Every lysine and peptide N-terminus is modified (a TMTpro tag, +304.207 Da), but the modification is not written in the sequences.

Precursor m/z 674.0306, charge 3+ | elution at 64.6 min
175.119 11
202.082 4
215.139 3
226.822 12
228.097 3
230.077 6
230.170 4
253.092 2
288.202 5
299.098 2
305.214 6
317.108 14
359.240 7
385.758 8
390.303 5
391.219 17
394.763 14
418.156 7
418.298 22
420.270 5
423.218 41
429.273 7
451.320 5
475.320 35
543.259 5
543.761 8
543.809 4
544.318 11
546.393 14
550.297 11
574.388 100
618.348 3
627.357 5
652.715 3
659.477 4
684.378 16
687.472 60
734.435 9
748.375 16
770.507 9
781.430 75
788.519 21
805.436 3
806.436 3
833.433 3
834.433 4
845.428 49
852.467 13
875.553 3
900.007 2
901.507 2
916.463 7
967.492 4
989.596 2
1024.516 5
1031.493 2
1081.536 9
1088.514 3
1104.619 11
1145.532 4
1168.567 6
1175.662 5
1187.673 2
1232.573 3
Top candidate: IGVLTSGGDAPGM(ox)NAAIR [0.99]
Calculated monoisotopic mass: 2019.0744 Da; Precursor error: -2.2 ppm; Matched intensity: 83%; Backbone bonds with an ion: 15 of 17; Neutral mass: 2019.070 Da
Labelled peaks:
y1+ 175.119
int SGG 202.082
int LT 215.139
int GGD 230.077
y2+ 288.202
tag ion 305.214
int SGGD 317.108
y3+ 359.240
a1+ 390.303
y8-CH4SO++ 391.219
b1+ 418.298
y8++ 423.218
b2+ 475.320
y5+ 544.318
a3+ 546.393
b3+ 574.388
y6-CH4SO+ 627.357
a4+ 659.477
y7-CH4SO+ 684.378
b4+ 687.472
y7+ 748.375
b5-H2O+ 770.507
y8-CH4SO+ 781.430
b5+ 788.519
y8+ 845.428
y9-CH4SO+ 852.467
b6+ 875.553
y9+ 916.463
y10-CH4SO+ 967.492
b8+ 989.596
y11-CH4SO+ 1024.516
y10+ 1031.493
y12-CH4SO+ 1081.536
y11+ 1088.514
b9+ 1104.619
y12+ 1145.532
y13-CH4SO+ 1168.567
b10+ 1175.662
y13+ 1232.573

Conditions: Digestion enzyme: trypsin. Note that the instrument was Orbitrap Fusion Lumos.